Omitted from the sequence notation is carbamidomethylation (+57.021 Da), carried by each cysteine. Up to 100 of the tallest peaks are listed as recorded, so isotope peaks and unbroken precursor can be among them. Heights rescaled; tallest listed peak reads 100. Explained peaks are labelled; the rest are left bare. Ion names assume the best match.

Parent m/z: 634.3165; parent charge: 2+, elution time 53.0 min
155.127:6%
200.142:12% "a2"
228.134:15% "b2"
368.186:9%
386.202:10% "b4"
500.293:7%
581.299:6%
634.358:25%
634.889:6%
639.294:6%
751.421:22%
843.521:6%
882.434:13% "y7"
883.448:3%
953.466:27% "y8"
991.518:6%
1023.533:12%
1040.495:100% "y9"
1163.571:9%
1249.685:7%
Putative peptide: NISAMGLYWGR
Estimated confidence: fairly high, 90%
Precursor mass error: +0.4 ppm; Source protein: Quinone oxidoreductase-like protein 2 (Cryzl2, Q3UNZ8); Location: 281-291; Precursor neutral mass: 1266.618 Da; Residues the ladder does not order: N1-I2, M5-R11

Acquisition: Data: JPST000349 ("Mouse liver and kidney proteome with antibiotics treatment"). Origin (species): Mus musculus. Sample details: material: kidney. Peptides were generated by digestion with trypsin. Recorded on TripleTOF 5600.